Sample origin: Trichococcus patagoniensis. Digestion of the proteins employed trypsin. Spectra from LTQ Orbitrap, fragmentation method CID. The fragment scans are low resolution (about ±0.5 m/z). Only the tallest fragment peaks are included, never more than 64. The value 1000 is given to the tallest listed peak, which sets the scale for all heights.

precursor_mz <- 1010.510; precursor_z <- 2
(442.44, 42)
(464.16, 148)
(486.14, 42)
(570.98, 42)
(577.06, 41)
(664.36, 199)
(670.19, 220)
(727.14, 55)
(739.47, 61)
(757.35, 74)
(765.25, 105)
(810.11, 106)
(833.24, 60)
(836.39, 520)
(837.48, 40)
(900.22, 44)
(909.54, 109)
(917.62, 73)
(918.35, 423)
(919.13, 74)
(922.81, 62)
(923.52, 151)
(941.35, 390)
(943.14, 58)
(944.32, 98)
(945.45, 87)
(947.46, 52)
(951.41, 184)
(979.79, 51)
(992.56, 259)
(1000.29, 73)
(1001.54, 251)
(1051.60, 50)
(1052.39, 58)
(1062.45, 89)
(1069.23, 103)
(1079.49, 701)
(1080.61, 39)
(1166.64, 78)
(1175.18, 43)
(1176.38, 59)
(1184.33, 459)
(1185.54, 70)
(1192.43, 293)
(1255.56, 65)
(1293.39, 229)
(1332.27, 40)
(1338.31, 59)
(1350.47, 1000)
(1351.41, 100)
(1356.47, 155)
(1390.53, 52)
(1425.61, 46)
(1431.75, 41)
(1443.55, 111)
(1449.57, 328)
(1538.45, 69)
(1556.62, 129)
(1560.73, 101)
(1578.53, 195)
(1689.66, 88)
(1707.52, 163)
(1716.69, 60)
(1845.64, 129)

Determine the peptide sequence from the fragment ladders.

The 2+ precursor at m/z 1010.510 corresponds to a neutral mass of 2019.005 Da.

y-ion series, C-terminus onward, starting at 19.018 (water plus a proton):
y 464.16: +445.14 = an open gap
y 577.06: +112.90 = L/I
y 664.36: +87.30 = S
y 765.25: +100.89 = T
y 836.39: +71.14 = A
y 951.41: +115.02 = D
y 1079.49: +128.08 = K/Q
y 1192.43: +112.94 = L/I
y 1293.39: +100.96 = T
y 1350.47: +57.08 = G
y 1449.57: +99.10 = V
y 1578.53: +128.96 = E
y 1707.52: +128.99 = E
From the last y ion up to MH+: 312.49 = tentatively R + R

Start at 1.007 (a proton) and follow the b series from the N-terminus:
b 570.98: +569.97 = an open gap
b 670.19: +99.21 = V
b 727.14: +56.95 = G
b 941.35: +214.21 = possibly D + V, or L/I + T (order not shown)
b 1069.23: +127.88 = K/Q
b 1184.33: +115.10 = D
b 1255.56: +71.23 = A
b 1356.47: +100.91 = T
b 1443.55: +87.08 = S
b 1556.62: +113.07 = L/I
b 1716.69: +160.07 = C(+57.02)
b 1845.64: +128.95 = E
Delta (MH+ - H2O - last b): 156.36 = R

What the steps support is {312.49}EEVGTL(K/Q)DATSLC[Carbamidomethyl]ER; they leave the rest open. Each L may be isoleucine.

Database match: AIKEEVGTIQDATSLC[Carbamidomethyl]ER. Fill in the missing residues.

312.49 = AIK (calculated 312.216)
Total: 2018.994 Da calculated, 2019.005 Da from the precursor.

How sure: 99%
Assigned peaks: [(1350.47, "y12"), (1079.49, "y9"), (836.39, "y7"), (1184.33, "b11"), (918.35, "y16++"), (941.35, "b9"), (1449.57, "y13"), (1192.43, "y10"), (1001.54, "precursor-H2O++"), (1293.39, "y11"), (670.19, "b6"), (664.36, "y5"), (1578.53, "y14"), (951.41, "y8"), (1707.52, "y15"), (1356.47, "b13"), (923.52, "b17++ or b9-H2O"), (464.16, "y3"), (1556.62, "b15"), (1845.64, "b17"), (1443.55, "b14"), (909.54, "y16-H2O++"), (810.11, "b8-H2O"), (765.25, "y6"), (1069.23, "b10"), (1351.41, "y12 iso1"), (1689.66, "y15-H2O"), (1538.45, "b15-H2O"), (1255.56, "b12"), (1716.69, "b16"), (1052.39, "b10-NH3"), (727.14, "b7"), (1051.60, "b10-H2O"), (1425.61, "b14-H2O"), (570.98, "b5"), (577.06, "y4"), (837.48, "y7 iso1"), (1080.61, "y9 iso1")]